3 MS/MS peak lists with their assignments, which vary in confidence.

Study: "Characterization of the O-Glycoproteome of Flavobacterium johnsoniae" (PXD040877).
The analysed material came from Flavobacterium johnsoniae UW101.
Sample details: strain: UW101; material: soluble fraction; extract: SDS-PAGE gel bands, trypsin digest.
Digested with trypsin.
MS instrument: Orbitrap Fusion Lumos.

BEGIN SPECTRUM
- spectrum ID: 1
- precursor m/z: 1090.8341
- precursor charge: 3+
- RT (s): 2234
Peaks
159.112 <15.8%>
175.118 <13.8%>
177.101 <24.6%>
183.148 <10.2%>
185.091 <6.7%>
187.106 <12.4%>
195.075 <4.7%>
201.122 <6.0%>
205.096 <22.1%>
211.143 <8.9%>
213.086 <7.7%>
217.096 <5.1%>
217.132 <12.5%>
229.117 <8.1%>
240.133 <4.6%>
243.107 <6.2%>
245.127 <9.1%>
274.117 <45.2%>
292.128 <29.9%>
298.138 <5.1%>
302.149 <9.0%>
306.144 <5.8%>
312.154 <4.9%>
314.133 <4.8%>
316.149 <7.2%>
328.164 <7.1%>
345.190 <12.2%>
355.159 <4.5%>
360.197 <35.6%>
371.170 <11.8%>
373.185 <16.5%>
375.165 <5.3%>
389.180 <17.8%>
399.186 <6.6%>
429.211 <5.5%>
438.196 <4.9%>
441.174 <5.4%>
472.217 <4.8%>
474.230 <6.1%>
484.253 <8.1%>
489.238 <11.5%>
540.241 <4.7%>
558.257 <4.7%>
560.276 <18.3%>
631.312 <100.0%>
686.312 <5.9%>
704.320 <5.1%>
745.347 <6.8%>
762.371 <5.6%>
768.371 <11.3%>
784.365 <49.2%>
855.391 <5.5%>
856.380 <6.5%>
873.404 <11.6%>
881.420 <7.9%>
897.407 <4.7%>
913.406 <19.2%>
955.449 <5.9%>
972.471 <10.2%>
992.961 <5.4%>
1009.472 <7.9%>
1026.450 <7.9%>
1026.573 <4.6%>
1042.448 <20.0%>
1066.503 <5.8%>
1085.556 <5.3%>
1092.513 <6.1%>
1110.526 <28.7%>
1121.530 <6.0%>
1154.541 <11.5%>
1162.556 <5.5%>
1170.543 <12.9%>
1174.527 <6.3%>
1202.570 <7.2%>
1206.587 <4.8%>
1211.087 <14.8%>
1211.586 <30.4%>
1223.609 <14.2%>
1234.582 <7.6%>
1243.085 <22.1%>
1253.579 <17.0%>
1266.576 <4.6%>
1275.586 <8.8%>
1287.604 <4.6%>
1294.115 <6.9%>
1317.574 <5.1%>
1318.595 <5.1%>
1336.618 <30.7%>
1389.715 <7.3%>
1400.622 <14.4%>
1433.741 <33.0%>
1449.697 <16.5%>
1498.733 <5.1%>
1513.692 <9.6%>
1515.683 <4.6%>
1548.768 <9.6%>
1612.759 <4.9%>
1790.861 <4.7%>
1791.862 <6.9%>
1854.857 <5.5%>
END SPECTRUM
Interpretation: GFSVETTPFGSIENQVIM(ox)M(diox)KEEHAAEGQR (prob. 0.50); or GFSVETTPFGSIENQVIMM(diox)KEEH(ox)AAEGQR (prob. 0.35)
Labelled peaks, taking the likeliest candidate:
175.118,y1
177.101,a2
205.096,b2
274.117,b3-H2O
292.128,b3
298.138,internal-SVE-H2O
302.149,internal-PFG
316.149,internal-SVE
360.197,y3
373.185,b4-H2O
389.180,internal-PFGS
472.217,y4-NH3
489.238,y4
560.276,y5
631.312,y6
704.320,b7-H2O
768.371,y7
897.407,y8
1026.450,y9
1154.541,y10
1266.576,y22-NH3^2+
1317.574,y11
1400.622,y12-CH4SO
1513.692,y13-CH4SO
1612.759,y14-CH4SO
1854.857,y16-CH4SO

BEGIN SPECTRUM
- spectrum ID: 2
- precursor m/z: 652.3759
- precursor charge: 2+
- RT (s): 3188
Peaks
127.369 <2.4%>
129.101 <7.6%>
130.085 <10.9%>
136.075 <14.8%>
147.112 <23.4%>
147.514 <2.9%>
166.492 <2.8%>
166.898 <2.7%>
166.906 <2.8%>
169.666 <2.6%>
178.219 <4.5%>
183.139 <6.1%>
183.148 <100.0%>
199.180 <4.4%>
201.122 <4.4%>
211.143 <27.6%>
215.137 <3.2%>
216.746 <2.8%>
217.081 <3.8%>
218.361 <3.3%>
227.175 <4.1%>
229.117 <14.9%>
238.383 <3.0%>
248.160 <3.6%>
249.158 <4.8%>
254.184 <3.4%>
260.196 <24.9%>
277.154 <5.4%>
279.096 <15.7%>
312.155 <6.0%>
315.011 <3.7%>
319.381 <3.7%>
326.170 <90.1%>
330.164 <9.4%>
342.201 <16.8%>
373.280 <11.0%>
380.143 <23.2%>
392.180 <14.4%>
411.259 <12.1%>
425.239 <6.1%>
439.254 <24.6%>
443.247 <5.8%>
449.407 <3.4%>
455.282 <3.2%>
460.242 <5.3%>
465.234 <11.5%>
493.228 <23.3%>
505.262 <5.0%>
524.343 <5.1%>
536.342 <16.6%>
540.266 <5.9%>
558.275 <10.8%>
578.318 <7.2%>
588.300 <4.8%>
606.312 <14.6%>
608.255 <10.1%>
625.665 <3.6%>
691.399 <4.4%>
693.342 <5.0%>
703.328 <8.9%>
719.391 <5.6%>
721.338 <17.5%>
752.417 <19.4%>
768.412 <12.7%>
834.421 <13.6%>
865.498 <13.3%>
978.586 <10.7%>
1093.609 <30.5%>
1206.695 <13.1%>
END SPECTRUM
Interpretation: PLDLLTDYIIK (prob. 0.99)
PTMs: none; Share of listed intensity explained: 76%
Labelled peaks:
129.101,y1-H2O
130.085,y1-NH3
136.075,immonium Y
147.112,y1
183.148,a2
199.180,internal-LL-CO
201.122,internal-LD-CO
211.143,b2
215.137,internal-LT
217.081,internal-TD
227.175,internal-LL
229.117,internal-LD
249.158,internal-YI-CO
260.196,y2
277.154,internal-YI
279.096,internal-DY
312.155,internal-LTD-H2O
326.170,b3
330.164,internal-LTD
342.201,internal-LDL
373.280,y3
380.143,internal-TDY
392.180,internal-DYI
411.259,a4
439.254,b4
443.247,internal-DLLT
455.282,internal-LDLL
493.228,internal-LTDY
505.262,internal-DYII
536.342,y4
752.417,y6
768.412,b7
865.498,y7
978.586,y8
1093.609,y9
1206.695,y10

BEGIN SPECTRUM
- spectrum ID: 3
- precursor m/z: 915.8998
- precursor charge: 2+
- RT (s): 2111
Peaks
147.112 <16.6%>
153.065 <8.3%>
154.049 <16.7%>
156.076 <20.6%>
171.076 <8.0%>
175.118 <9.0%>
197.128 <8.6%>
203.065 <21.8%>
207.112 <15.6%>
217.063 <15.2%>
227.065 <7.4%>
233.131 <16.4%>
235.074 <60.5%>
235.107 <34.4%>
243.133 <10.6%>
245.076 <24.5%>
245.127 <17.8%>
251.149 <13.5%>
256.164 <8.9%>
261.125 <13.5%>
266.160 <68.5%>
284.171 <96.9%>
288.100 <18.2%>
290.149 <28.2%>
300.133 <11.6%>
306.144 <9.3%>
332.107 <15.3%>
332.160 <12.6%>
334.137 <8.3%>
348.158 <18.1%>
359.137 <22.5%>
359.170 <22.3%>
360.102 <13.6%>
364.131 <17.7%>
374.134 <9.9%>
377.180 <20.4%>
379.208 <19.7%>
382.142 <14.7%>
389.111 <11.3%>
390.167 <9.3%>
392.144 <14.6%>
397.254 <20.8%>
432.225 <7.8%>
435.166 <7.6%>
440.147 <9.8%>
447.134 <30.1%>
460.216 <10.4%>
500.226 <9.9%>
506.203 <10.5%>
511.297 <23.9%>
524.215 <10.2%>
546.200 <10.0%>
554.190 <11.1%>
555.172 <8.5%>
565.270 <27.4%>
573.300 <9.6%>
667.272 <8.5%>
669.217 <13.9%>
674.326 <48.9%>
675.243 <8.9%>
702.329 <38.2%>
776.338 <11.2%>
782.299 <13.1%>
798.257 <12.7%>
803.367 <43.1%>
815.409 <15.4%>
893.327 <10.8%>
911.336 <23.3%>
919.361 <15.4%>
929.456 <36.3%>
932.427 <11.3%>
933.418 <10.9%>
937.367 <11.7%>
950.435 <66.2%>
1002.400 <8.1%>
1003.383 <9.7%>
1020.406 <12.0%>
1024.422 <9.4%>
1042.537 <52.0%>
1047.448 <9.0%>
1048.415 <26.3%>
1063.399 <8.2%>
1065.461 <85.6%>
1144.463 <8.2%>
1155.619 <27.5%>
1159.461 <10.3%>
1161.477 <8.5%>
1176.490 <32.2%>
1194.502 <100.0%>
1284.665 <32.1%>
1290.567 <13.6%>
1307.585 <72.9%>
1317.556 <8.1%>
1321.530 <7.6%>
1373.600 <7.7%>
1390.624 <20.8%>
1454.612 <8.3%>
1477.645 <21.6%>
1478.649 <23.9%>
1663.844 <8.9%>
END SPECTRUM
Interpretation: AAFSM(ox)LEDFEM(diox)NLHK (prob. 0.90)
PTMs: oxidation on M5 and dioxidation on M11; Share of listed intensity explained: 48%
Labelled peaks:
147.112,y1
266.160,y2-H2O
284.171,y2
290.149,b3
306.144,internal-AFS
348.158,internal-SM(ox)L
359.170,b4-H2O
364.131,internal-FSM(ox)-H2O
374.134,internal-EDF-H2O
377.180,b4
382.142,internal-FSM(ox)
390.167,internal-M(ox)LE
392.144,internal-EDF
397.254,y3
440.147,internal-FEM(diox)
460.216,b5-CH4SO
506.203,b5-H2O
511.297,y4
524.215,b5
554.190,internal-FEM(diox)N
555.172,internal-DFEM(diox)
573.300,b6-CH4SO
674.326,y5
803.367,y6
932.427,y7-H2O
933.418,y7-NH3
950.435,y7
1047.448,y8-H2O
1065.461,y8
1176.490,y9-H2O
1194.502,y9
1290.567,y10-NH3
1307.585,y10
1390.624,y11-CH4SO
1454.612,y11